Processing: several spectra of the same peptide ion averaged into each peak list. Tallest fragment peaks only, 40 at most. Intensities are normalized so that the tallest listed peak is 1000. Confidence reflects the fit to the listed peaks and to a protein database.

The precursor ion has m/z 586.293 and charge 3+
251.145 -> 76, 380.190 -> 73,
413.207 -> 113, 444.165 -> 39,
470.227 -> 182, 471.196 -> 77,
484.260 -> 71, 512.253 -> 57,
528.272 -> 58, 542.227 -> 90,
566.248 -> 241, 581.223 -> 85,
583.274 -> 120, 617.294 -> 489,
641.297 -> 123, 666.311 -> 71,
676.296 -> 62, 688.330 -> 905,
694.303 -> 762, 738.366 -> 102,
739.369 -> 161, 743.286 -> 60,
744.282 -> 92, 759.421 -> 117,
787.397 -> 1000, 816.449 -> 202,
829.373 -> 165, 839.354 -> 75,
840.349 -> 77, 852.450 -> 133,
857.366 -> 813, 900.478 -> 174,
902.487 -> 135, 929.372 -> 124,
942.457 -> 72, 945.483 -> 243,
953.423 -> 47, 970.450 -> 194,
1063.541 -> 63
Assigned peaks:
413.207 y3 +HEK
470.227 y4 +G
617.294 y5 +F
688.330 y6 +A
787.397 y7 +V
900.478 y8 +I
1063.541 y9 +Y
251.145 b2 +LH
380.190 b3 +E
566.248 b5 +GE
694.303 b6 +Q
857.366 b7 +Y
970.450 b8 +I
676.296 b6-H2O
839.354 b7-H2O
953.423 b8-NH3
666.311 a6
829.373 a7
942.457 a8
444.165 EGEQ internal
471.196 FGHE internal
840.349 b7-H2O M+1
Top hit: LHEGEQYIVAFGHEK
Confidence: 0.99
Other contenders: none found
Modified residues: none
Formula: C80H117N21O24
Theoretical neutral mass: 1755.8580 Da
Explained intensity: 75%
Bonds covered: 10 of 14

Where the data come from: The sample material stems from Zea mays. The experiment used CID for fragmentation.